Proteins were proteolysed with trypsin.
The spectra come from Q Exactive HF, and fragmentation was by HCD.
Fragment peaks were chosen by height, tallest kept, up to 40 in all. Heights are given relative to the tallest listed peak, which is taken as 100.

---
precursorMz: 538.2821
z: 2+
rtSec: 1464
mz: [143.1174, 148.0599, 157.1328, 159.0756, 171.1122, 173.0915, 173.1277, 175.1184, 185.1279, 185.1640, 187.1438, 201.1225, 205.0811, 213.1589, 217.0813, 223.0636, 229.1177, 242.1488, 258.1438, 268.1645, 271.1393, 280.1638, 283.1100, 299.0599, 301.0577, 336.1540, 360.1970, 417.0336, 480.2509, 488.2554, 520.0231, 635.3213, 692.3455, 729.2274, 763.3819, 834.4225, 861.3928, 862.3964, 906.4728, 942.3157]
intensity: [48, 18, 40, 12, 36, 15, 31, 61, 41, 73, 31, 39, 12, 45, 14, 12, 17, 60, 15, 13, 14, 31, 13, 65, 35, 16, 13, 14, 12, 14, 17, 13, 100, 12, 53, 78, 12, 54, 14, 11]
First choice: GAIAAGFQGQR
How sure: about even, 45%
Lower-ranked matches: GALAAGFQGQR - about even, 45%
Leucine and isoleucine cannot be told apart here.
Ions assigned under the best match: 175.1184 = y1 +R, 360.1970 = y3 +GQ, 488.2554 = y4 +Q, 635.3213 = y5 +F, 692.3455 = y6 +G, 763.3819 = y7 +A, 834.4225 = y8 +A, 242.1488 = b3 +GAI